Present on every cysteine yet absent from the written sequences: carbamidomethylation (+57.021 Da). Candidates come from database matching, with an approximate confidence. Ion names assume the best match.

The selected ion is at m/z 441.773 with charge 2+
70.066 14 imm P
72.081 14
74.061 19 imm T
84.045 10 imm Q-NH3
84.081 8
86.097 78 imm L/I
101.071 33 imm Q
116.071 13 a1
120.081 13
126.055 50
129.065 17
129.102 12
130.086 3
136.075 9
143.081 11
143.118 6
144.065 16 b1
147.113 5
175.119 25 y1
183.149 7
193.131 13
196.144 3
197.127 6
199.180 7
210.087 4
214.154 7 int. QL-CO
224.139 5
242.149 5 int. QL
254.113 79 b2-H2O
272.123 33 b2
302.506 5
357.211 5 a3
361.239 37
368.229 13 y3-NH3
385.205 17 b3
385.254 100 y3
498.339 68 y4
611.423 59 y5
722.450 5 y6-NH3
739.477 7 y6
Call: [Acetyl]-TQLLPIR
Confidence: 99%
Matched intensity: 72%; Backbone bonds with an ion: 5 of 6; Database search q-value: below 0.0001; From protein: Clathrin heavy chain (100114717, A0A7M7LK07); Residues: 2-8; Protein's organism: Nasonia vitripennis; Residues whose order the peaks leave open: P5-I6

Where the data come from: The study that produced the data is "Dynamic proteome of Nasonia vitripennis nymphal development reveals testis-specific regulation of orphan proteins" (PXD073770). Organism of origin: Nasonia vitripennis. The digestion used trypsin. The mass spectrometer used for acquisition was Q Exactive HF.